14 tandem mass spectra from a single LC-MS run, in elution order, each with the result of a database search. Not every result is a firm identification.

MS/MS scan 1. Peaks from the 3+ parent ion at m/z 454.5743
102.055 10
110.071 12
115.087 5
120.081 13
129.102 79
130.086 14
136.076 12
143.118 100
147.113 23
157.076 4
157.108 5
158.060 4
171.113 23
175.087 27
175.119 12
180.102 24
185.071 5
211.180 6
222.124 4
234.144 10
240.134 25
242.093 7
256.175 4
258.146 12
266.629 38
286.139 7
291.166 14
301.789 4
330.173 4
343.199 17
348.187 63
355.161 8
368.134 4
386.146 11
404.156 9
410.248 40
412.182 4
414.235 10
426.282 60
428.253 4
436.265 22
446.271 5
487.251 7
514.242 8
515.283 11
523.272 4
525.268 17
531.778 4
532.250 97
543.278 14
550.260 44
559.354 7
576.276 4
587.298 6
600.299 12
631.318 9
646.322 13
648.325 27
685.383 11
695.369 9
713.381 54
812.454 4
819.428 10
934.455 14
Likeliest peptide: GIEKDGLVW[Oxidation]GGSK (0.75)
Annotation: 102.06 Imm-E | 129.10 y1-H2O | 130.09 y1-NH3 | 143.12 a2 | 147.11 y1 | 171.11 b2 | 234.14 y2 | 240.13 internal EK-H2O | 258.15 internal EK | 266.63 y5-H2O²⁺ | 286.14 internal DGL | 291.17 y3 | 330.17 y4-H2O | 348.19 y4 | 404.16 internal W[Oxidation]GGS | 414.24 internal KDGL | 428.25 b4 | 515.28 a5 | 523.27 y10-NH3²⁺ | 525.27 b5-H2O | 531.78 y10²⁺ | 532.25 y5-H2O | 543.28 b5 | 550.26 y5 | 587.30 y11-H2O²⁺ | 600.30 b6 | 631.32 y6-H2O | 685.38 a7 | 695.37 b7-H2O | 713.38 b7 | 812.45 b8 | 819.43 y8 | 934.46 y9

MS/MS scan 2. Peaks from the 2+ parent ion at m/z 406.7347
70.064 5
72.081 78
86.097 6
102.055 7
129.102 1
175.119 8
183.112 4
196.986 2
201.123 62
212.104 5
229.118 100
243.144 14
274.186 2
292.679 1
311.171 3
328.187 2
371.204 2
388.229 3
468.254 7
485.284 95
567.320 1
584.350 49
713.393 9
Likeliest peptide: VEVPNVR (0.99)
Modified residues: none; Matched intensity: 97%; Stretches of unproven order: none
Annotation: 70.06 Imm-P | 72.08 Imm-V | 102.06 Imm-E | 175.12 y1 | 201.12 a2 | 212.10 internal PN | 229.12 b2 | 243.14 y4²⁺ | 274.19 y2 | 292.68 y5²⁺ | 311.17 internal VPN | 328.19 b3 | 371.20 y3-NH3 | 388.23 y3 | 468.25 y4-NH3 | 485.28 y4 | 567.32 y5-NH3 | 584.35 y5 | 713.39 y6

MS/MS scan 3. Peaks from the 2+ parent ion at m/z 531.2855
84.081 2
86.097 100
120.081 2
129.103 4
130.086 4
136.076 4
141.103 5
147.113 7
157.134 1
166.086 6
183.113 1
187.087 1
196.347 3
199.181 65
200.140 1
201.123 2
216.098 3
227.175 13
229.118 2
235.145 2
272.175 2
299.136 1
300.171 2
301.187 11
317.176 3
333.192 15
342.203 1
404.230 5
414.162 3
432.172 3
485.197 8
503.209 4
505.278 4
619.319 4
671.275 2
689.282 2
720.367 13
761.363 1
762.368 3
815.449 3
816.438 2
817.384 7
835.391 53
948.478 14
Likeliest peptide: LLDTNTAWK (0.99)
Modified residues: none; Matched intensity: 81%; Stretches of unproven order: none
Annotation: 84.08 Imm-K-NH3 | 86.10 Imm-L/I | 129.10 y1-H2O | 130.09 y1-NH3 | 147.11 y1 | 199.18 a2 | 201.12 internal LD-CO | 216.10 internal TN | 227.18 b2 | 229.12 internal LD | 333.19 y2 | 342.20 b3 | 404.23 y3 | 432.17 internal DTNT | 505.28 y4 | 619.32 y5 | 720.37 y6 | 817.38 y7-H2O | 835.39 y7 | 948.48 y8

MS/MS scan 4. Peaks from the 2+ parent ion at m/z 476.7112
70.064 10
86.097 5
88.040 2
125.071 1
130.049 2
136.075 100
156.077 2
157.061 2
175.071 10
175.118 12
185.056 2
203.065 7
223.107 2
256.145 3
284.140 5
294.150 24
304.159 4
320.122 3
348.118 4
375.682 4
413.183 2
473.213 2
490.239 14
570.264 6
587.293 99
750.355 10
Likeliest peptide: DSYPWER (0.99)
Modified residues: none; Matched intensity: 95%; Stretches of unproven order: D1-S2
Annotation: 70.06 Imm-P | 88.04 a1 | 136.08 Imm-Y | 175.07 a2 | 175.12 y1 | 185.06 b2-H2O | 203.07 b2 | 256.15 internal PW-CO | 284.14 internal PW | 294.15 y4²⁺ | 304.16 y2 | 348.12 b3-H2O | 375.68 y5²⁺ | 413.18 internal PWE | 473.21 y3-NH3 | 490.24 y3 | 570.26 y4-NH3 | 587.29 y4 | 750.36 y5

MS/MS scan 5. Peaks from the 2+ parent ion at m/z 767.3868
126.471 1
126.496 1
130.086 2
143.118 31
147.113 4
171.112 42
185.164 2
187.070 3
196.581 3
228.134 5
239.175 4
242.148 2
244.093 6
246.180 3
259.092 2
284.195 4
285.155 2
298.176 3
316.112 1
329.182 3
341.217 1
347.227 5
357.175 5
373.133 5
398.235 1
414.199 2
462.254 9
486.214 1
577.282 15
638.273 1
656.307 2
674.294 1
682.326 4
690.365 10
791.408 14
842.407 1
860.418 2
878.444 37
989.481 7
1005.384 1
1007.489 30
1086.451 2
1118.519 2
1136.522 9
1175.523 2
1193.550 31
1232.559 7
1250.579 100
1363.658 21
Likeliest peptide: AVIGGEESTIDDTVK (0.99)
Modified residues: none; Matched intensity: 92%; Stretches of unproven order: A1-V2
Annotation: 130.09 y1-NH3 | 143.12 a2 | 147.11 y1 | 171.11 b2 | 187.07 internal GE | 228.13 internal IGG | 244.09 internal GGE | 246.18 y2 | 259.09 internal EE | 284.20 b3 | 316.11 internal GEE | 341.22 b4 | 347.23 y3 | 357.18 internal IGGE | 373.13 internal GGEE | 398.24 b5 | 462.25 y4 | 577.28 y5 | 682.33 y13²⁺ | 690.37 y6 | 791.41 y7 | 878.44 y8 | 989.48 y9-H2O | 1007.49 y9 | 1118.52 y10-H2O | 1136.52 y10 | 1193.55 y11 | 1232.56 y12-H2O | 1250.58 y12 | 1363.66 y13

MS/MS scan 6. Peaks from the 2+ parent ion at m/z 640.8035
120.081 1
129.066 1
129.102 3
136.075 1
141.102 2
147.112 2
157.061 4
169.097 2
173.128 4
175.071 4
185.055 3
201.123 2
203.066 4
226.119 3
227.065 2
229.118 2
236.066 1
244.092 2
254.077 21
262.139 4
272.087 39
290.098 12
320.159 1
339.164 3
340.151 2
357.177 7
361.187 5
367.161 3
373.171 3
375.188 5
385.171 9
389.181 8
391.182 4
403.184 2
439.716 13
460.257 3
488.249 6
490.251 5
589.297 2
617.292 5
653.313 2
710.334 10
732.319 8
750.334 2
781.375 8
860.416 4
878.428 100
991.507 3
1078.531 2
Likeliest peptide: N[Deamidated]SSLPAGYVEDK (0.98)
Modified residues: deamidation on N1; Matched intensity: 81%; Stretches of unproven order: N1-S2
Annotation: 129.07 internal AG | 129.10 y1-H2O | 136.08 Imm-Y | 141.10 internal PA-CO | 147.11 y1 | 169.10 internal PA | 173.13 internal SL-CO | 175.07 a2 | 185.06 b2-H2O | 201.12 internal SL | 203.07 b2 | 226.12 internal PAG | 229.12 internal VE | 262.14 y2 | 272.09 b3-H2O | 290.10 b3 | 320.16 internal GYV | 373.17 y3-H2O | 375.19 a4 | 385.17 b4-H2O | 389.18 internal PAGY | 391.18 y3 | 403.18 b4 | 439.72 y8²⁺ | 488.25 internal PAGYV | 490.25 y4 | 617.29 internal PAGYVE | 653.31 y5 | 710.33 y6 | 781.38 y7 | 860.42 y8-H2O | 878.43 y8 | 991.51 y9 | 1078.53 y10

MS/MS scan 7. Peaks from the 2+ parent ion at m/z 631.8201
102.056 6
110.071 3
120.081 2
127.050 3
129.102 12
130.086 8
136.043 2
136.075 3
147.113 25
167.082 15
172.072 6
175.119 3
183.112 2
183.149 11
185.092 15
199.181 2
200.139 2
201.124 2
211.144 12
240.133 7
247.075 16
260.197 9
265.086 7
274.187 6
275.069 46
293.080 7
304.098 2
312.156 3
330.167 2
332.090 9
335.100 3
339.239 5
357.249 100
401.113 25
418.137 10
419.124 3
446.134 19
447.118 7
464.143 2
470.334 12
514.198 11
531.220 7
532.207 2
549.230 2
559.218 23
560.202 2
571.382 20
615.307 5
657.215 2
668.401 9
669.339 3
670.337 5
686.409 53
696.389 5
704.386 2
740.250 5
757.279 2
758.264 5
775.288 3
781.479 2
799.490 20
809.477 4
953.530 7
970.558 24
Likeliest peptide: EM[Dioxidation]GNIDTLPLK (0.90)
Modified residues: dioxidation on M2; Matched intensity: 73%; Stretches of unproven order: E1-M2, G3-N4
Annotation: 102.06 a1 | 129.10 y1-H2O | 130.09 y1-NH3 | 147.11 y1 | 172.07 internal GN | 183.15 internal LP-CO | 211.14 internal LP | 260.20 y2 | 265.09 a2 | 275.07 b2-H2O | 293.08 b2 | 312.16 internal IDT-H2O | 330.17 internal IDT | 332.09 b3-H2O | 335.10 internal M[Dioxidation]GN | 339.24 y3-H2O | 357.25 y3 | 446.13 b4-H2O | 447.12 b4-NH3 | 464.14 b4 | 470.33 y4 | 559.22 b5-H2O | 560.20 b5-NH3 | 571.38 y5 | 668.40 y6-H2O | 686.41 y6 | 775.29 b7-H2O | 781.48 y7-H2O | 799.49 y7 | 953.53 y9-NH3 | 970.56 y9

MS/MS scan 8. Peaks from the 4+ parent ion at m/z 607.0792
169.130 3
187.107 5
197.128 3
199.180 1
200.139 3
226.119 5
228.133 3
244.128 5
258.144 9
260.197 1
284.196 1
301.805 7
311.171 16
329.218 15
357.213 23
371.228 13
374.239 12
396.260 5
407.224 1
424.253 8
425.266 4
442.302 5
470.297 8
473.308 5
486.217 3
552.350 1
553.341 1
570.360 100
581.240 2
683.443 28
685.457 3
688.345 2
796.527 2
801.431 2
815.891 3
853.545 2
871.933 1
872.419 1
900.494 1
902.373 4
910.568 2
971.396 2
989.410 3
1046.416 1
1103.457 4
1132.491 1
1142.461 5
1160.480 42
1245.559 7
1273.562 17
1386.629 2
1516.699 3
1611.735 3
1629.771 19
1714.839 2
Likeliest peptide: VSGLIPGHGHGSGTGGSGGGLLPVNLK (0.90)
Modified residues: none; Matched intensity: 69%; Stretches of unproven order: V1-S2, P6-G18, L26-K27
Annotation: 187.11 b2 | 197.13 internal PV | 200.14 internal NL-CO | 226.12 b3-H2O | 228.13 internal NL | 244.13 b3 | 258.14 internal SGL | 260.20 y2 | 284.20 internal GLI | 311.17 internal PVN | 329.22 a4 | 357.21 b4 | 371.23 internal SGLI | 374.24 y3 | 424.25 internal LPVN | 442.30 a5 | 470.30 b5 | 473.31 y4 | 486.22 internal PGHGH | 570.36 y5 | 683.44 y6 | 796.53 y7 | 853.55 y8 | 871.93 b21²⁺ | 910.57 y9 | 1629.77 b20

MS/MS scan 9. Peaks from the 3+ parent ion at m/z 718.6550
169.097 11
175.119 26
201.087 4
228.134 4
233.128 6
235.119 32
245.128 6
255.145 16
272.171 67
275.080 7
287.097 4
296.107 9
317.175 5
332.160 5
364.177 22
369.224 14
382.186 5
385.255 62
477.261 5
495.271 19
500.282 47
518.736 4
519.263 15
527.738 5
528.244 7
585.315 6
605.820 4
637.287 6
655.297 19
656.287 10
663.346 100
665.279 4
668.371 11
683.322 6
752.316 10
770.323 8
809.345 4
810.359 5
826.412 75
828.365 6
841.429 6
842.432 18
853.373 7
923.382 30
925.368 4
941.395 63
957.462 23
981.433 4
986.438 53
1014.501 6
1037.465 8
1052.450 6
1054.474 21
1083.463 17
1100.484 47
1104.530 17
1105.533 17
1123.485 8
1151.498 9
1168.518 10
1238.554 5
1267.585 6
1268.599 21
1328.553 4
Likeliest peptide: HPFIC[Carbamidomethyl]N[Deamidated]GNLNC[Carbamidomethyl]YYDIPR (0.95)
Modified residues: carbamidomethylation on C5, deamidation on N6 and carbamidomethylation on C11; Matched intensity: 74%; Stretches of unproven order: H1-P2, G7-N8
Annotation: 175.12 y1 | 228.13 internal NL | 235.12 b2 | 245.13 internal PF | 255.15 y2-NH3 | 272.17 y2 | 275.08 internal NC[Carbamidomethyl] | 287.10 internal N[Deamidated]GN | 364.18 b3-H2O | 382.19 b3 | 385.26 y3 | 477.26 b4-H2O | 495.27 b4 | 500.28 y4 | 518.74 b9-H2O²⁺ | 527.74 b9²⁺ | 637.29 b5-H2O | 655.30 b5 | 663.35 y5 | 752.32 b6-H2O | 770.32 b6 | 809.35 b7-H2O | 826.41 y6 | 923.38 b8-H2O | 941.40 b8 | 986.44 y7 | 1054.47 b9 | 1083.46 y8-NH3 | 1100.48 y8 | 1151.50 b10-NH3 | 1168.52 b10 | 1328.55 b11

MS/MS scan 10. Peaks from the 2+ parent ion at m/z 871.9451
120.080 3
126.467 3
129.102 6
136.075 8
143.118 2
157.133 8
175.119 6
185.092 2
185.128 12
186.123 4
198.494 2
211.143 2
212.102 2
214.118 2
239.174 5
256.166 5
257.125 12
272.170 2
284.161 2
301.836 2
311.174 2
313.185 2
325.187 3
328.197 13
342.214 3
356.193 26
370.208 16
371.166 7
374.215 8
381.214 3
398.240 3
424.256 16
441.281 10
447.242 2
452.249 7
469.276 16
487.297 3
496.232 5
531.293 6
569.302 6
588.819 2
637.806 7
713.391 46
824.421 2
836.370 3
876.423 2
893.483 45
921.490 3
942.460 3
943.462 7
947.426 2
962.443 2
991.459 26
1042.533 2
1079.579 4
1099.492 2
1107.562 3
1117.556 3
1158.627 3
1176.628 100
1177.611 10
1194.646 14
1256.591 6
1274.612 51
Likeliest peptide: IAANVPSVPT[Phospho]PEIQAR (0.98)
Modified residues: phosphorylation on T10; Matched intensity: 74%; Stretches of unproven order: I1-A2, P6-V8, P9-T10, P11-E12, Q14-A15
Annotation: 157.13 a2 | 175.12 y1 | 185.09 internal PS | 185.13 b2 | 186.12 internal NV-CO | 214.12 internal NV | 256.17 b3 | 257.13 internal AAN | 284.16 internal VPS | 313.19 internal IQA | 342.21 a4 | 356.19 internal AANV | 370.21 b4 | 374.22 y3 | 381.21 internal PSVP | 441.28 a5 | 447.24 y8-H3PO4²⁺ | 452.25 b5-NH3 | 469.28 b5 | 487.30 y4 | 496.23 y8²⁺ | 588.82 y11-H3PO4²⁺ | 637.81 y11²⁺ | 713.39 y6 | 893.48 y8-H3PO4 | 991.46 y8 | 1079.58 y10-H3PO4 | 1176.63 y11-H3PO4 | 1256.59 b12 | 1274.61 y11

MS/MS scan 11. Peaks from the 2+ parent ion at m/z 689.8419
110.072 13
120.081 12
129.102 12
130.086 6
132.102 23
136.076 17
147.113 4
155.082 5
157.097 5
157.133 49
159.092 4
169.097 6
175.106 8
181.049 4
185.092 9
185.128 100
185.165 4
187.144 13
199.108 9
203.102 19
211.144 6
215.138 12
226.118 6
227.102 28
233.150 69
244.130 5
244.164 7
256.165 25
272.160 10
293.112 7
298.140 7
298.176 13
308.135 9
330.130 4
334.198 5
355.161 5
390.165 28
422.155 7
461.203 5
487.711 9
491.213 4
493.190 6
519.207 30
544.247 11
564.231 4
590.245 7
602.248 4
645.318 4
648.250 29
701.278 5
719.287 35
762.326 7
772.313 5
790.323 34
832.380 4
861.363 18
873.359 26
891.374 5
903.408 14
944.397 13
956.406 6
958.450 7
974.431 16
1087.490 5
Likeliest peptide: ALAPEYEEAATTL (0.99)
Modified residues: none; Matched intensity: 56%; Stretches of unproven order: A1-L2, P4-Y6
Annotation: 132.10 y1 | 136.08 Imm-Y | 157.13 a2 | 185.13 b2 | 215.14 y2-H2O | 226.12 internal AAT-H2O | 233.15 y2 | 244.13 internal AAT | 256.17 b3 | 298.14 internal APE | 330.13 internal EEA | 334.20 y3 | 390.17 internal PEY | 422.16 internal EYE | 461.20 internal APEY | 493.19 internal YEEA | 519.21 internal PEYE | 645.32 b6 | 648.25 internal PEYEE | 719.29 internal PEYEEA | 903.41 b8 | 974.43 b9

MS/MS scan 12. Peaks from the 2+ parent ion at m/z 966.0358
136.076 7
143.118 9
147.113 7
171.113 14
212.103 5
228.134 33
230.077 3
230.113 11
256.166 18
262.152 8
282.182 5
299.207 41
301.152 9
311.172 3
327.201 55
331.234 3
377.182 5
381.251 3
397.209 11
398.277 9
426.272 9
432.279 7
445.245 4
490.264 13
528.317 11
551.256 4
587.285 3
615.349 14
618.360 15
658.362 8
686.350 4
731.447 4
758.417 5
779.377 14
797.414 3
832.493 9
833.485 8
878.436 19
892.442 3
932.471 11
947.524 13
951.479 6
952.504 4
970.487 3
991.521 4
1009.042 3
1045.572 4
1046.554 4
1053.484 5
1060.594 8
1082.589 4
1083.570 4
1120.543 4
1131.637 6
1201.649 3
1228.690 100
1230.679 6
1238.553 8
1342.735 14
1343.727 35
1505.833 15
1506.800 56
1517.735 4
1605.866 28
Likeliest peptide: AVGVVYNPALDTLWTAIK (0.99)
Modified residues: none; Matched intensity: 53%; Stretches of unproven order: A1-V2, A16-I17
Annotation: 136.08 Imm-Y | 143.12 a2 | 147.11 y1 | 171.11 b2 | 212.10 internal NP | 228.13 b3 | 256.17 internal VGV | 282.18 internal PAL | 299.21 a4 | 327.20 b4 | 331.23 y3 | 377.18 internal VYN | 397.21 internal PALD | 398.28 a5 | 426.27 b5 | 432.28 y4 | 618.36 y5 | 686.35 b7-NH3 | 731.45 y6 | 832.49 y7 | 947.52 y8 | 1060.59 y9 | 1131.64 y10 | 1228.69 y11 | 1342.74 y12

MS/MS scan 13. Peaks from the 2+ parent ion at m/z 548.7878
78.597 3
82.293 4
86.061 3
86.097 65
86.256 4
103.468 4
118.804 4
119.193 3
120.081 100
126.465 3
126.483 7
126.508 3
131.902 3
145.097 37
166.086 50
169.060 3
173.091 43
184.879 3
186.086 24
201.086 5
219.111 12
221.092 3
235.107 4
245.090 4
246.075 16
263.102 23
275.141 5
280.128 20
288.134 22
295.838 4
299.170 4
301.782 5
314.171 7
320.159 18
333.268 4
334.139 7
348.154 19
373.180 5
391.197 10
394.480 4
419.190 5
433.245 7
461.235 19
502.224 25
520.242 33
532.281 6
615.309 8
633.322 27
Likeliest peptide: TAFAEIIANF (0.99)
Modified residues: none; Matched intensity: 80%; Stretches of unproven order: T1-A2, I7-A8
Annotation: 86.10 Imm-L/I | 120.08 Imm-F | 145.10 a2 | 166.09 y1 | 173.09 b2 | 186.09 internal AN | 201.09 internal AE | 219.11 internal AF | 263.10 y2-NH3 | 280.13 y2 | 299.17 internal IAN | 314.17 internal AEI | 320.16 b3 | 334.14 y3-NH3 | 348.15 internal FAE | 391.20 b4 | 419.19 internal AFAE | 461.24 internal FAEI | 502.22 b5-H2O | 520.24 b5 | 615.31 b6-H2O | 633.32 b6

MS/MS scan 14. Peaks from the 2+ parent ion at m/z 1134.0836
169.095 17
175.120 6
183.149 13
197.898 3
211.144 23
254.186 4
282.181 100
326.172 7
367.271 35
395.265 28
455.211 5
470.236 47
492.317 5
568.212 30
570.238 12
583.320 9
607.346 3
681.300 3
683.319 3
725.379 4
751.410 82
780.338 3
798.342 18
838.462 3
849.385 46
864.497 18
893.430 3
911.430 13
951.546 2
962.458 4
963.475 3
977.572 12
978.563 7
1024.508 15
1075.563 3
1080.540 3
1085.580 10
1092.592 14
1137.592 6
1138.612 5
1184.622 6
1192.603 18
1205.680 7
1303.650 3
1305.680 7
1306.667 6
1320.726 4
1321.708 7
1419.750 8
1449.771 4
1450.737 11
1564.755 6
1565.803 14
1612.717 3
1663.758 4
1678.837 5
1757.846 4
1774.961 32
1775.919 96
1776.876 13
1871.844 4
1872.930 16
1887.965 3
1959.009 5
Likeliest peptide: LPALPIDEDLDILPALPES[Phospho]R (0.95)
Modified residues: phosphorylation on S19; Matched intensity: 64%; Stretches of unproven order: L1-P2, I6-D9, L10-D11, P14-A15, P17-S19
Annotation: 175.12 y1 | 183.15 a2 | 211.14 b2 | 254.19 a3 | 282.18 b3 | 326.17 internal PID | 367.27 a4 | 395.27 b4 | 455.21 internal PIDE | 470.24 y4-H3PO4 | 492.32 b5 | 568.21 y4 | 570.24 internal PIDED | 583.32 y5-H3PO4 | 607.35 internal PALPID | 681.30 y5 | 725.38 y13-H3PO4²⁺ | 751.41 y7-H3PO4 | 849.39 y7 | 864.50 y8-H3PO4 | 962.46 y8 | 977.57 y9-H3PO4 | 1075.56 y9 | 1092.59 y10-H3PO4 | 1192.60 b11 | 1205.68 y11-H3PO4 | 1303.65 y11 | 1305.68 b12 | 1320.73 y12-H3PO4 | 1449.77 y13-H3PO4 | 1564.76 y14-H3PO4 | 1757.85 y15-H2O | 1872.93 y16 | 1959.01 y18-H3PO4

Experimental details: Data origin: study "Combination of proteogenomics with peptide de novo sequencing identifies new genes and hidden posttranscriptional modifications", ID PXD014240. The sample comes from Sordaria macrospora. The sample: strain: R19027 (wild type); genotype: wild type; genome: PRJNA391581; material: mycelium; time: 7 days; medium: BMM liquid medium; method: trypsin digestion, pH 8. Proteins were cut into peptides with trypsin.